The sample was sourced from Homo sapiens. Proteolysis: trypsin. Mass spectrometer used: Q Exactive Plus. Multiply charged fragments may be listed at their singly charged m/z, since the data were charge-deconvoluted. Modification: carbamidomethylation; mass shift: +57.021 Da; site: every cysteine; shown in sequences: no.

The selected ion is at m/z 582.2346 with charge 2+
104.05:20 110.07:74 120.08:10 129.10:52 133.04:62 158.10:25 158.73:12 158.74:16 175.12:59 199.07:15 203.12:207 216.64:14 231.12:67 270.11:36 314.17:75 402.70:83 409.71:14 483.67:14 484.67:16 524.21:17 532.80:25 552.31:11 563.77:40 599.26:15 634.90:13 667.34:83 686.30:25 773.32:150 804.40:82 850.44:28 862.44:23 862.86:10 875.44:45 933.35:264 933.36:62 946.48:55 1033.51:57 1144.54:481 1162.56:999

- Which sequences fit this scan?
  MVCSSTCYR
Est. probability: 99%

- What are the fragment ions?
  104.05 [imm. M], 133.04 [imm. C(cam)], 175.12 [y1], 203.12 [a2], 231.12 [b2], 599.26 [y4], 686.30 [y5], 773.32 [y6], 933.35 [y7]